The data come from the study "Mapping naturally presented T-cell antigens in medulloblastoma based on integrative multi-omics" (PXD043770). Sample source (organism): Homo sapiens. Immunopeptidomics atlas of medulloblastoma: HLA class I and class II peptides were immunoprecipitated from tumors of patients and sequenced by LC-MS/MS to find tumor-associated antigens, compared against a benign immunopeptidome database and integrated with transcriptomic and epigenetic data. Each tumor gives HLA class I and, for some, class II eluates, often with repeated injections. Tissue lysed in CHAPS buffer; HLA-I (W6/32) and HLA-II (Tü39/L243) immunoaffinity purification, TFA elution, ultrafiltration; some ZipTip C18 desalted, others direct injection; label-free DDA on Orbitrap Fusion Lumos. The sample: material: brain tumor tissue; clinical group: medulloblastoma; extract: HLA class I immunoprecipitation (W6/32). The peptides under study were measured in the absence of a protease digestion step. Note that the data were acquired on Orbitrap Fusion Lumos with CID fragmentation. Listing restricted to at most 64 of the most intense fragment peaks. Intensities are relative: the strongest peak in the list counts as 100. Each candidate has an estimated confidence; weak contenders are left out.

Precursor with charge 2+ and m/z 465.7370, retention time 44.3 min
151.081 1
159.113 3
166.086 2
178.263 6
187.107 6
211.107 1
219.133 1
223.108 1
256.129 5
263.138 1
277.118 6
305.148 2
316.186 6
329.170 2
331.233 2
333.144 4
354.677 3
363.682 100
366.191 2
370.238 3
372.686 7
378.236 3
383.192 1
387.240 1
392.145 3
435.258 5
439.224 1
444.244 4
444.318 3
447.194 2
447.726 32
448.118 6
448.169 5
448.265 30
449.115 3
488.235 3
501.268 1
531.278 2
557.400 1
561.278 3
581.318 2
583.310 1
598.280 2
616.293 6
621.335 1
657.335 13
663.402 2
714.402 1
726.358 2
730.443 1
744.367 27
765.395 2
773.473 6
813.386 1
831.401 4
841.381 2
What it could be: {"VSSPIHSGF": "99%"}
Mods: none | Calculated mass: 929.4607 Da | Backbone bonds with an ion: 7 of 8 | Protein match: Ankyrin-3 (ANK3, Q12955) | Residues the ladder does not order: P4-I5
Peak assignments: 166.086 y1, 223.108 y2, 447.194 y4, 657.335 y6, 329.170 y6^2+, 744.367 y7, 372.686 y7^2+, 831.401 y8, 187.107 b2, 621.335 b6, 765.395 b8, 726.358 y7-18, 363.682 y7-18^2+, 813.386 y8-18, 256.129 b3-18, 159.113 a2
Likely co-fragmented peptide: GTSELLLAK, 2+, precursor 466.28. Ions: 331.233 y3, 444.318 y4, 488.235 b5, 557.400 y5, 714.402 b7, 773.473 y7